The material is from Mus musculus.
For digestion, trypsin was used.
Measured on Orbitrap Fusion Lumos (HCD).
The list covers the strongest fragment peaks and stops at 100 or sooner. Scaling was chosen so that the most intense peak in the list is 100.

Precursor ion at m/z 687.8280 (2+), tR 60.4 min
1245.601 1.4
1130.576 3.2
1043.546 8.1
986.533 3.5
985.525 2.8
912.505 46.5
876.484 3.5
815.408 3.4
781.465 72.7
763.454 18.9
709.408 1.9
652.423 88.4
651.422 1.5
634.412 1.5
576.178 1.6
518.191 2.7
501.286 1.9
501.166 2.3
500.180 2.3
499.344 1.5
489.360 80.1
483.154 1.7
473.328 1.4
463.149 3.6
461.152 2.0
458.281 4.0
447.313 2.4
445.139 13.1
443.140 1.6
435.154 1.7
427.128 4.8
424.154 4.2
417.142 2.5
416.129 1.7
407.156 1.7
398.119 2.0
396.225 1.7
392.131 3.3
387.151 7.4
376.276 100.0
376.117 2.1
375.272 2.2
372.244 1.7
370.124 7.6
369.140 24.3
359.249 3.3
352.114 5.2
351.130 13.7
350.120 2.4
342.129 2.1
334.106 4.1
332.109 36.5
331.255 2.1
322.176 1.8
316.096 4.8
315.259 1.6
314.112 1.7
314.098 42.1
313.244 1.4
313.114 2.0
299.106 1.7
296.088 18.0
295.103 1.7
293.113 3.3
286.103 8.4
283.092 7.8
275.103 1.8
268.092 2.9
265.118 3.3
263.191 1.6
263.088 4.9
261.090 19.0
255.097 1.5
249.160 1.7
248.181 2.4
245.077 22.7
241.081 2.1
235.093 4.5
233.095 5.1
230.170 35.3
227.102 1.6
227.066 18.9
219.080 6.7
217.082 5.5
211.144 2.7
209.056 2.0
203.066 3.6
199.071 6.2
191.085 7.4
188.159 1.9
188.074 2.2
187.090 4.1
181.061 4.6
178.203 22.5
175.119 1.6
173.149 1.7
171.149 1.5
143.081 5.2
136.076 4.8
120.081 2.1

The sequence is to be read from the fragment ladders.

Precursor (2+) at m/z 687.8280: neutral mass 1373.641 Da.

The y series is read from the C-terminus and starts from water plus a proton (19.018):
y1 376.276: +357.258 = K(+229.16)
y2 489.360: +113.084 = L/I
y3 652.423: +163.063 = Y
y4 781.465: +129.042 = E
y5 912.505: +131.040 = M
y6 1043.546: +131.041 = M
y7 1130.576: +87.030 = S
y8 1245.601: +115.025 = D
Subtracting the last y ion from MH+: 129.05 = E

b ladder from the N-terminus, baseline proton = 1.007:
b2 245.077: +244.070 = a gap (could be D + E, or M(+15.99) + P, in either order)
b3 332.109: +87.032 = S
b4 463.149: +131.040 = M

matched_peptide = EDSMMEYLK[+229.1629]; calculated_mass = 1373.641 Da. Telling L from I takes more than these masses.

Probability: 0.99
Fragment matches: 376.276 -> y1, 652.423 -> y3, 489.360 -> y2, 781.465 -> y4, 912.505 -> y5, 314.098 -> b3-H2O, 332.109 -> b3, 230.170 -> intact tag, 245.077 -> b2, 261.090 -> int. ME, 227.066 -> b2-H2O, 763.454 -> y4-H2O, 445.139 -> b4-H2O, 1043.546 -> y6, 191.085 -> int. SM-CO, 219.080 -> int. SM, 217.082 -> a2, 233.095 -> int. ME-CO, 263.088 -> int. MM, 316.096 -> int. DSM-H2O, 136.076 -> imm(Y), 235.093 -> int. MM-CO, 424.154 -> int. MEY, 334.106 -> int. DSM, 203.066 -> int. DS, 463.149 -> b4, 265.118 -> int. EY-CO, 293.113 -> int. EY, 359.249 -> y1-NH3, 392.131 -> int. MME, 1130.576 -> y7, 350.120 -> int. SMM, 275.103 -> int. EY-H2O, 435.154 -> a4, 576.178 -> b5-H2O, 634.412 -> y3-H2O, 1245.601 -> y8